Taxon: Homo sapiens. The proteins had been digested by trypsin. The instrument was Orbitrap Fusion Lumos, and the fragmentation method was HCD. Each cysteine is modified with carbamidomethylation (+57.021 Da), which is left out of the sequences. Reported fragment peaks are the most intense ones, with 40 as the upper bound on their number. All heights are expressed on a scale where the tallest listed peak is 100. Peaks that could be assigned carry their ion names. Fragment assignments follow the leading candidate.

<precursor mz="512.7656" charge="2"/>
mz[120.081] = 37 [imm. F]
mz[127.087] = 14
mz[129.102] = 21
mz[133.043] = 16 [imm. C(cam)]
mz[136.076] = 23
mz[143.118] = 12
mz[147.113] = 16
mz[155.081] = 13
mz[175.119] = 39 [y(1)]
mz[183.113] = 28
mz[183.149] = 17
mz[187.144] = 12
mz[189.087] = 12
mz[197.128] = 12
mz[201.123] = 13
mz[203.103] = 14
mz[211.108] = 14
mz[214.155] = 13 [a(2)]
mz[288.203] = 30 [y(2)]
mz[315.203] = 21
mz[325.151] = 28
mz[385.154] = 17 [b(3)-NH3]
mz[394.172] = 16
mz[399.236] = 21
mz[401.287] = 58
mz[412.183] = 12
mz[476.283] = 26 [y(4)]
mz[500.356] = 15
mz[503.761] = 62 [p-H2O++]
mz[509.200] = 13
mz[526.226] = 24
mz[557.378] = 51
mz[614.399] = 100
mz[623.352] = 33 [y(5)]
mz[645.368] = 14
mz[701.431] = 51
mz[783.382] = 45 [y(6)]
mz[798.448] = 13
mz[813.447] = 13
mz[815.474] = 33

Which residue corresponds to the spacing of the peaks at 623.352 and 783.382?
Between the peaks lies a gap of 160.030, matching cysteine (C) with carbamidomethylation, for which the residue mass is 160.031.

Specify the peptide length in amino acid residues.
8 residues.

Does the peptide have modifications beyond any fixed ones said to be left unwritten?
Negative.

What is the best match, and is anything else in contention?
  QLCFTSLR [99%]

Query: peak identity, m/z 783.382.
At m/z 783.382 the ion is y(6), which denotes the last 6 residues (CFTSLR), charge 1+.

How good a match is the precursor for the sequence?
Expected m/z 512.7659; deviation -0.5 ppm.

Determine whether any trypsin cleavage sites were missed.
Zero missed sites.

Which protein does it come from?
Microfibrillar-associated protein 5 (MFAP5, Q13361), residues 107 to 114.